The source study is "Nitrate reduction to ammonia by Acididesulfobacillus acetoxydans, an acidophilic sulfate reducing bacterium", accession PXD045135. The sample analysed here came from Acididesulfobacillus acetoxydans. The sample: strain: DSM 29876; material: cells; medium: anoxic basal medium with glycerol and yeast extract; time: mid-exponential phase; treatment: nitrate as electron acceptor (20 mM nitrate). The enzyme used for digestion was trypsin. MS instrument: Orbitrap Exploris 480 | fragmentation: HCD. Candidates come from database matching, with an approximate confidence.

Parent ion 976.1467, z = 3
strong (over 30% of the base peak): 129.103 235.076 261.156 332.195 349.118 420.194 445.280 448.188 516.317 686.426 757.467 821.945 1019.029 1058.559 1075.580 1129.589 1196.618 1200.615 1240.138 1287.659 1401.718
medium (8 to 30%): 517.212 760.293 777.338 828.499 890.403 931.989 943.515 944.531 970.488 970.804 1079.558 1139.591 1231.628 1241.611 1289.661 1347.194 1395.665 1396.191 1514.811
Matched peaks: 129.103 y1-H2O, 235.076 b2, 261.156 y2, 332.195 y3, 349.118 b3, 420.194 a4, 445.280 y4, 448.188 b4, 516.317 y5, 517.212 b5-H2O, 686.426 y7, 757.467 y8, 760.293 b7-NH3, 821.945 y17 2+, 828.499 y9, 890.403 b8, 931.989 y19 2+, 943.515 y10, 970.488 p-NH3 3+, 1019.029 y21 2+, 1058.559 y11, 1129.589 y12, 1139.591 y23 2+, 1196.618 y24 2+, 1200.615 y13, 1231.628 y25-NH3 2+, 1240.138 y25 2+, 1287.659 y14, 1289.661 y26 2+, 1401.718 y15, 1514.811 y16
Peptide: M(ox)SNVSNQLSSGYKINSAADDAAGLAIANK
P(correct): 99%
Calculated mass: 2925.4138 Da
Mass error: +1.5 ppm
Intensity explained: 86%
Bonds covered: 22 of 28
Protein: Flagellin (DEACI_2053, A0A8S0Y4S5)
Organism: Acididesulfobacillus acetoxydans
Measured neutral mass: 2925.418 Da